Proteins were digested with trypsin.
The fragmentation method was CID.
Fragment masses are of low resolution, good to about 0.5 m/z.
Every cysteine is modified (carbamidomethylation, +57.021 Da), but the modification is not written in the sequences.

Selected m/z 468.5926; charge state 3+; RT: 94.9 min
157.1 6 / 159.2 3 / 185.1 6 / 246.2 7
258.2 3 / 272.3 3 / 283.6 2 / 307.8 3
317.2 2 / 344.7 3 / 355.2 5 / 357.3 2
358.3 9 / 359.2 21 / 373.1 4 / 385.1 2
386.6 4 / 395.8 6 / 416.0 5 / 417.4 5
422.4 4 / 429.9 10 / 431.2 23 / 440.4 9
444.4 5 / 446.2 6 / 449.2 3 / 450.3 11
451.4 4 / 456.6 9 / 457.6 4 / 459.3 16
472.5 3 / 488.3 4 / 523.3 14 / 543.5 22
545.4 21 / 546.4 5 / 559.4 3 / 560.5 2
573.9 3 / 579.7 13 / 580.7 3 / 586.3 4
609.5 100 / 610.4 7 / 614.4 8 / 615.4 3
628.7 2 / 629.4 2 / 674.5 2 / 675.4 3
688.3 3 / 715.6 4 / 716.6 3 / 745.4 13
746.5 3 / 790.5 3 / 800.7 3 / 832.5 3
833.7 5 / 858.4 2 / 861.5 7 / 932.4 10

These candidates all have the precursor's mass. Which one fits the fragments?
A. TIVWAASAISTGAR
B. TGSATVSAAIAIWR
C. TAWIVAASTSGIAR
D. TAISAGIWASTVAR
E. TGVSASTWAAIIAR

Option: E; peptide: TGVSASTWAAIIAR. b and y ions matched to peaks: 6 for A, 9 for B, 9 for C, 9 for D and 16 for E.

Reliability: 99%
Annotation: 157.1 = y1-H2O; 246.2 = y2; 258.2 = b3; 359.2 = y3; 431.2 = b9++; 472.5 = y4; 523.3 = b11++; 543.5 = y5; 573.9 = y11++; 579.7 = b12++; 586.3 = b7-H2O; 614.4 = y6; 790.5 = b8; 861.5 = b9; 932.4 = b10